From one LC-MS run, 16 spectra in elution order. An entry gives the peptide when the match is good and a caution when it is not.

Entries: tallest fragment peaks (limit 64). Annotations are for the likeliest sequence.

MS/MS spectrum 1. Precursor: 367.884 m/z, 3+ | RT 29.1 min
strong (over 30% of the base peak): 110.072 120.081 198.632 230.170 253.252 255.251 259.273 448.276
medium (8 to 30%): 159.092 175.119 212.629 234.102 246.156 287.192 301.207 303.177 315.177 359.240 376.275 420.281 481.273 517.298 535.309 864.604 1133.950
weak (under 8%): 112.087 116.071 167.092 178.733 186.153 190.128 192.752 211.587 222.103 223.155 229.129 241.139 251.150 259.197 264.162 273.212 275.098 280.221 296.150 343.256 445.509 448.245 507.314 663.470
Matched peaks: 175.119 -> y1, 246.156 -> y2, 359.240 -> y3, 301.207 -> b1, 448.276 -> b2, 535.309 -> b3, 229.129 -> y2-17, 517.298 -> b3-18, 273.212 -> a1, 420.281 -> a2, 507.314 -> a3, 223.155 -> internal HL-28, 251.150 -> internal HL, 110.072 -> immonium H, 112.087 -> immonium R-17, 120.081 -> immonium F, 230.170 -> whole tag
Candidate: [TMT6plex]-AFSAHLAR (moderate, 75%)

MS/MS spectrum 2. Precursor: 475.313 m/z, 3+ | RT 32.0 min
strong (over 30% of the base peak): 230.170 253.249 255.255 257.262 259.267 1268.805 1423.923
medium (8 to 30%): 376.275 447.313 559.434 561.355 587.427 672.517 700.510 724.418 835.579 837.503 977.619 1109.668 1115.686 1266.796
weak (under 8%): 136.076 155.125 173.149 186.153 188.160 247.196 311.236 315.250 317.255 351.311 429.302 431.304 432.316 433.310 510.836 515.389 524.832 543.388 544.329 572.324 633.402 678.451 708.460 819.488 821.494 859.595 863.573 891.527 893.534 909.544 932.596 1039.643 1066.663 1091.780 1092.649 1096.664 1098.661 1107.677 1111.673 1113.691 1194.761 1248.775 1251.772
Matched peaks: 376.275 -> y1, 561.355 -> y4, 724.418 -> y5, 837.503 -> y6, 587.427 -> b1, 700.510 -> b2, 863.573 -> b3, 524.832 -> b6^2+, 544.329 -> y4-17, 559.434 -> a1, 672.517 -> a2, 835.579 -> a3, 1423.923 -> precursor, 136.076 -> immonium Y, 230.170 -> whole tag
Candidate: [TMT6plex]-K[TMT6plex]IYGAGK[TMT6plex] (very low, 30%); alternatively [TMT6plex]-K[TMT6plex]IYGGAK[TMT6plex] (very low, 20%)
These differ by one swap of neighbours.

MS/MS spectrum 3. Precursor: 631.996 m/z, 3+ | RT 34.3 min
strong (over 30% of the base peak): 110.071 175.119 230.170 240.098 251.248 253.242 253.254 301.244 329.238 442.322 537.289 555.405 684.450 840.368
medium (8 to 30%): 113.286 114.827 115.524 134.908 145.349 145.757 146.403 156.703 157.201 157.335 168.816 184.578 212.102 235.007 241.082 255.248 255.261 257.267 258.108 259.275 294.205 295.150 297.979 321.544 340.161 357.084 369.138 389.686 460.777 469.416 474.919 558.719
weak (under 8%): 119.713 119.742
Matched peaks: none
Candidate: no peptide assigned

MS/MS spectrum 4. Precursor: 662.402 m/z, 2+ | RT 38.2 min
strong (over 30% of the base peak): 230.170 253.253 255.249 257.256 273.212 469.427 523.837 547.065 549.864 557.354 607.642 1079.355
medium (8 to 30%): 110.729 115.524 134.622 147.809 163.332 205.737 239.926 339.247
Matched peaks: none
Candidate: unassigned

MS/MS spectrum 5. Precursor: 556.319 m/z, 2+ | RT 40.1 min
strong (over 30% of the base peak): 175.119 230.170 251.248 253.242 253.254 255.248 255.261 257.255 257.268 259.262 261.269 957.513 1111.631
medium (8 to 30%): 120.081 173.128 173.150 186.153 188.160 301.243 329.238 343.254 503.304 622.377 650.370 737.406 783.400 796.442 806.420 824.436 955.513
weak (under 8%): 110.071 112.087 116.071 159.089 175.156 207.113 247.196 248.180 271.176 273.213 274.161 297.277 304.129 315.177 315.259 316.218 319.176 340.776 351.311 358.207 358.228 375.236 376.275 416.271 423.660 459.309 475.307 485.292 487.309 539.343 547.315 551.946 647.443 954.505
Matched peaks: 175.119 -> y1, 375.236 -> y3, 783.400 -> y7, 329.238 -> b1, 416.271 -> b2, 503.304 -> b3, 650.370 -> b4, 737.406 -> b5, 824.436 -> b6, 271.176 -> y2-17, 358.207 -> y3-17, 485.292 -> b3-18, 806.420 -> b6-18, 301.243 -> a1, 475.307 -> a3, 622.377 -> a4, 796.442 -> a6, 547.315 -> precursor-18^2+, 1111.631 -> precursor, 112.087 -> immonium R-17, 120.081 -> immonium F, 230.170 -> whole tag
Candidate: [TMT6plex]-VSSFSSIR (high, 90%)
Explained intensity: 32%
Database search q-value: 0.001

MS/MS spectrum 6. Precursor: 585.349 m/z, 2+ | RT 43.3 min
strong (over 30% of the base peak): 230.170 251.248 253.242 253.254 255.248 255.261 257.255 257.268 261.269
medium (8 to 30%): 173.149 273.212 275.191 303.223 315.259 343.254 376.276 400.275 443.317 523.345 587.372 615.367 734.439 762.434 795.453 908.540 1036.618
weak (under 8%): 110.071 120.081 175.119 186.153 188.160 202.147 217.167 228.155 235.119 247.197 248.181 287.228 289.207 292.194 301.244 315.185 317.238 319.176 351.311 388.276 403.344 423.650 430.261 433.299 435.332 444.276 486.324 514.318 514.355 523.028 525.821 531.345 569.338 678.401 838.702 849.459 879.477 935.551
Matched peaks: none
Candidate: no confident match

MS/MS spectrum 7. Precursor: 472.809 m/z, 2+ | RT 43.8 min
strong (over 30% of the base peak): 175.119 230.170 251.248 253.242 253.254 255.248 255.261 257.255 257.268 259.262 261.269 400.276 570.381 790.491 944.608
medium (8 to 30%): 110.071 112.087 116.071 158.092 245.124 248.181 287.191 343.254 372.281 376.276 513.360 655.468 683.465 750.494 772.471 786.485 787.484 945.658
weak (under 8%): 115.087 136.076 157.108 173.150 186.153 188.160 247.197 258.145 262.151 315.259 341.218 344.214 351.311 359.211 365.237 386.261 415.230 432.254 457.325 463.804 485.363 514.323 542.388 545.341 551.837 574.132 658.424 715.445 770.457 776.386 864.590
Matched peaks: 175.119 -> y1, 262.151 -> y2, 432.254 -> y4, 545.341 -> y5, 400.276 -> b2, 513.360 -> b3, 570.381 -> b4, 683.465 -> b5, 157.108 -> y1-18, 158.092 -> y1-17, 245.124 -> y2-17, 415.230 -> y4-17, 372.281 -> a2, 485.363 -> a3, 542.388 -> a4, 655.468 -> a5, 463.804 -> precursor-18^2+, 944.608 -> precursor, 258.145 -> internal GLS, 112.087 -> immonium R-17, 230.170 -> whole tag
Candidate: [TMT6plex]-VAIGLSR (very low, 20%); alternatively [TMT6plex]-VALGLSR (very low, 20%); alternatively [TMT6plex]-VALGISR (very low, 20%)
I/L variants: identical fragment masses.

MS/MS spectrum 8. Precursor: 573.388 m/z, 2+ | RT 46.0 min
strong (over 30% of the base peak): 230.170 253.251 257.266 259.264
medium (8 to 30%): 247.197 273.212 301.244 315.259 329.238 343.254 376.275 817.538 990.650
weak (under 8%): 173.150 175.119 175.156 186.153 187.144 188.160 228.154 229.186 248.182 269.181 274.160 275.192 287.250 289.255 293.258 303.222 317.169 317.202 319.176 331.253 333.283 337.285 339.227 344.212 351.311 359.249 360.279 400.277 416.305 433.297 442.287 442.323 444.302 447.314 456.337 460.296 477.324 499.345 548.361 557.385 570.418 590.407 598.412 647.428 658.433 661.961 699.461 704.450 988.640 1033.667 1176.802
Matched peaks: 376.275 -> y1, 447.314 -> y2, 548.361 -> y3, 647.428 -> y4, 704.450 -> y5, 817.538 -> y6, 329.238 -> b1, 442.323 -> b2, 499.345 -> b3, 598.412 -> b4, 699.461 -> b5, 359.249 -> y1-17, 344.212 -> y5-17^2+, 301.244 -> a1, 570.418 -> a4, 230.170 -> whole tag
Candidate: [TMT6plex]-VLGVTAK[TMT6plex] (high, 90%)
Explained intensity: 31%
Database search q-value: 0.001

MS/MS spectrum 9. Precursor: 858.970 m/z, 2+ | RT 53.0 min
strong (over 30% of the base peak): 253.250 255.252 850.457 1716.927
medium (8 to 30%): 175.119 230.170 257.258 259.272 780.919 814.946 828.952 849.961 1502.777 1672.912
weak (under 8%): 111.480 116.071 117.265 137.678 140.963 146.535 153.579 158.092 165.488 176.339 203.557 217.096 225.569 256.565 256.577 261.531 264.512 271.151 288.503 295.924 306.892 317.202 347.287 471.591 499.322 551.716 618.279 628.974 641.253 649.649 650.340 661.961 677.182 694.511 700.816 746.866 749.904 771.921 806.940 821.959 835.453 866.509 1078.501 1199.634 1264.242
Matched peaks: none
Candidate: no confident match

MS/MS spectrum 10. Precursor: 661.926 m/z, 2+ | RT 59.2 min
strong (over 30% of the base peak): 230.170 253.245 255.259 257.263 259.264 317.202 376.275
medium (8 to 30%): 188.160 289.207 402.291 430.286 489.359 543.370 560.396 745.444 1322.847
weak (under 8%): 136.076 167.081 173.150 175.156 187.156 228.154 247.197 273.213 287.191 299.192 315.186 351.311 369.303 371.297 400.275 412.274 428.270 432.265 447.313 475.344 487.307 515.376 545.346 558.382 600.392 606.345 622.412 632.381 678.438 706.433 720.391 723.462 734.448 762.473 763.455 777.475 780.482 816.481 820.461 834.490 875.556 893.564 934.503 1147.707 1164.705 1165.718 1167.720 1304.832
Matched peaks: 376.275 -> y1, 489.359 -> y2, 723.462 -> y4, 287.191 -> b1, 487.307 -> b3, 600.392 -> b4, 834.490 -> b6, 706.433 -> y4-17, 816.481 -> b6-18, 1322.847 -> precursor, 230.170 -> whole tag
Candidate: [TMT6plex]-GSLLSFLK[TMT6plex] (moderate, 65%); alternatively [TMT6plex]-LSLFGSLK[TMT6plex] (very low, 5%)
The fragments do not clearly separate these candidates.

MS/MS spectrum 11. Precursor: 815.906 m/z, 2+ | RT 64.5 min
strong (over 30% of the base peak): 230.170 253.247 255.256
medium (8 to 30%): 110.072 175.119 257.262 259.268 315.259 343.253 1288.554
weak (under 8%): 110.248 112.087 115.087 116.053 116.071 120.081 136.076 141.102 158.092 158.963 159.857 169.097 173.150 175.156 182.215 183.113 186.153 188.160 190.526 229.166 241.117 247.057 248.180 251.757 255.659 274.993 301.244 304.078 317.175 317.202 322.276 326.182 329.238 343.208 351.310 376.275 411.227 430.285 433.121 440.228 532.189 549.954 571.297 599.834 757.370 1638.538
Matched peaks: 175.119 -> y1, 343.208 -> y3, 571.297 -> y6, 757.370 -> y7, 1288.554 -> y12, 343.253 -> b1, 158.092 -> y1-17, 326.182 -> y3-17, 440.228 -> y4-17, 315.259 -> a1, 304.078 -> internal PC[+45.9877]G, 433.121 -> internal PC[+45.9877]GE, 532.189 -> internal PC[+45.9877]GEV, 112.087 -> immonium R-17, 230.170 -> whole tag
Candidate: [+229.1629]-IPC[+45.9877]GEVWGGNPAR (high, 90%)

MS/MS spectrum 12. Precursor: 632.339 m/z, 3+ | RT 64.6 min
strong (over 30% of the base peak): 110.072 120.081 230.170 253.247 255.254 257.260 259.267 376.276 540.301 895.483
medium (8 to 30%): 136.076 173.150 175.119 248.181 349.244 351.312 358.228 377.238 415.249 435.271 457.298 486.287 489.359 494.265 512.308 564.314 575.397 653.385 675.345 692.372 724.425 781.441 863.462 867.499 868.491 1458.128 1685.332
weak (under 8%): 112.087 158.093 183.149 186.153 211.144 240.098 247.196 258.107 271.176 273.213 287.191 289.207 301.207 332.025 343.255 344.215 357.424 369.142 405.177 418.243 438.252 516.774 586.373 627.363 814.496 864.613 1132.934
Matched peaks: none
Candidate: unidentified

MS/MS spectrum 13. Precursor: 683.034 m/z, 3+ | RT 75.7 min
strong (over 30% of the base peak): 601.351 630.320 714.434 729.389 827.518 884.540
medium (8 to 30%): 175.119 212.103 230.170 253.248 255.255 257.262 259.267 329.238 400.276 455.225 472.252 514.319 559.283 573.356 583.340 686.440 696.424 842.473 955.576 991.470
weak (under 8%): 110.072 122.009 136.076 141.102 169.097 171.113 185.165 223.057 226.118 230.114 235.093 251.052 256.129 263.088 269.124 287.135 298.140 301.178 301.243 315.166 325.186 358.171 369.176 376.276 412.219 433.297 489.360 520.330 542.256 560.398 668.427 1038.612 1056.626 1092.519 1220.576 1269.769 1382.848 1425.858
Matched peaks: 175.119 -> y1, 472.252 -> y4, 559.283 -> y5, 630.320 -> y6, 729.389 -> y7, 842.473 -> y8, 991.470 -> y9, 1092.519 -> y10, 1220.576 -> y12, 329.238 -> b1, 400.276 -> b2, 514.319 -> b3, 601.351 -> b4, 714.434 -> b5, 827.518 -> b6, 884.540 -> b7, 955.576 -> b8, 1056.626 -> b9, 287.135 -> y2-17, 358.171 -> y3-17, 455.225 -> y4-17, 542.256 -> y5-17, 583.340 -> b4-18, 696.424 -> b5-18, 1038.612 -> b9-18, 301.243 -> a1, 573.356 -> a4, 686.440 -> a5, 141.102 -> internal PA-28, 169.097 -> internal PA, 171.113 -> internal IG, 212.103 -> internal GAT-18, 223.057 -> internal TC[+45.9877]-28, 230.114 -> internal GAT, 235.093 -> internal C[+45.9877]L-28, 251.052 -> internal TC[+45.9877], 256.129 -> internal ASP, 263.088 -> internal C[+45.9877]L, 298.140 -> internal PAE, 315.166 -> internal NSI, 230.170 -> whole tag
Candidate: [+229.1629]-VANSIIGATC[+45.9877]LVASPAER (high, 90%)

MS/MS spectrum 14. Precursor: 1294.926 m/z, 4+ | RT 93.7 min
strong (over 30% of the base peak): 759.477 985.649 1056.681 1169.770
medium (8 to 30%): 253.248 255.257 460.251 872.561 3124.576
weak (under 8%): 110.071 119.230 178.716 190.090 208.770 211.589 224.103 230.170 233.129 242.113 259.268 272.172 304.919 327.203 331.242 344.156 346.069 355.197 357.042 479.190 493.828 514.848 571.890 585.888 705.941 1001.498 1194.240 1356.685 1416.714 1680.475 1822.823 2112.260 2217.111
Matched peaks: none
Candidate: no confident match

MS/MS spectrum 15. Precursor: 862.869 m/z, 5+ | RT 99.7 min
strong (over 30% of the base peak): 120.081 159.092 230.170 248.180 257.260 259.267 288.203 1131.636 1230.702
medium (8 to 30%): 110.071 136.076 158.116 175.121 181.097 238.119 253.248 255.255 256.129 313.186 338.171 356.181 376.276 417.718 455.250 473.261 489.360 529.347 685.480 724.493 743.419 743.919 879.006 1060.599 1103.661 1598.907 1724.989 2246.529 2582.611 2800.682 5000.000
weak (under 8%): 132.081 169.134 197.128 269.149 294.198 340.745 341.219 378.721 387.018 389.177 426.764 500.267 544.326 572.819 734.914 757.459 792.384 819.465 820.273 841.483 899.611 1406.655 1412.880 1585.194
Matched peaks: none
Candidate: none found

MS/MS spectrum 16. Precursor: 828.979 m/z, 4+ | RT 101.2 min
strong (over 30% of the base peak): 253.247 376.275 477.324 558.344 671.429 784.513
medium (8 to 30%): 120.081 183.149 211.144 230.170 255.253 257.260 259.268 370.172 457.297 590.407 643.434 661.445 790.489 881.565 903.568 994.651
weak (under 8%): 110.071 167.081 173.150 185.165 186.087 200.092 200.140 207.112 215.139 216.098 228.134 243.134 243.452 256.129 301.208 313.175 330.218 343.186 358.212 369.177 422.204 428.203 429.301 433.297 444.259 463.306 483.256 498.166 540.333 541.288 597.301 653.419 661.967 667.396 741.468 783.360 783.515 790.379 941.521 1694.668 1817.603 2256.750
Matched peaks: none
Candidate: not identified

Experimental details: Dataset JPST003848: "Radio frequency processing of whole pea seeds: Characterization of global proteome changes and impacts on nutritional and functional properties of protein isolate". Taxon: Lathyrus oleraceus subsp. oleraceus. Sample details: material: seed protein isolate. Digestion was done with trypsin. What were the spectra measured on? Q Exactive.